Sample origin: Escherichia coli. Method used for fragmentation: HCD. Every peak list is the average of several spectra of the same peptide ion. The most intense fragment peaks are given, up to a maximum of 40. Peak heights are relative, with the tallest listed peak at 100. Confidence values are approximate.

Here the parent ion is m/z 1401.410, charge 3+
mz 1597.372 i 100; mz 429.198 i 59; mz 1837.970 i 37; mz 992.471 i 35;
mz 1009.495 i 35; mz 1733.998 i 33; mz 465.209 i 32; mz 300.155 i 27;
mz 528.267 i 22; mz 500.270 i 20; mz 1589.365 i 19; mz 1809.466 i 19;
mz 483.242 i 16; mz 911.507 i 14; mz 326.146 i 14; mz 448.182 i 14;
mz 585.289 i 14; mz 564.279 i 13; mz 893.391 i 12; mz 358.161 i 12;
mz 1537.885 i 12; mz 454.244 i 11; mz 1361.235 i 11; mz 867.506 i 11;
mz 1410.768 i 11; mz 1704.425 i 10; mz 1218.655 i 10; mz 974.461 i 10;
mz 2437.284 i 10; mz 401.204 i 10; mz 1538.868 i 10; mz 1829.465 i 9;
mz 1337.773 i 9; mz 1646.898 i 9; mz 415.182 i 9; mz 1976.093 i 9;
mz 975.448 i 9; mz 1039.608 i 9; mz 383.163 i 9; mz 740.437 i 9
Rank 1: GIEEVGPNNVPYIVATITSNSAGGQPVSLANLKAMYSIAKK - probable, 90%
Mods: none | Monoisotopic mass: 4201.2093 Da | Share of listed intensity explained: 79% | Bonds covered: 15 of 40 | From protein: Tryptophanase (tnaA, P0A853) | Taxon: Escherichia coli
Peak labels: b3 (300.16), int PNN (326.15), int EEV (358.16), int GPNN (383.16), a4 (401.20), int EEVG (415.18), b4 (429.20), a5 (500.27), b5 (528.27), b6 (585.29), y16^2 (867.51), b9-17 (893.39), y8 (911.51), b10-17 (992.47), b10 (1009.50), y9 (1039.61), y24^2 (1218.66), y12 (1337.77), y27^2 (1361.24), y28^2 (1410.77), y14 (1537.89), y14 isotope (1538.87), y31^2 (1597.37), y32^2 (1646.90), y16 (1734.00), y35^2 (1809.47), y36-17^2 (1829.47), y36^2 (1837.97), y19 (1976.09)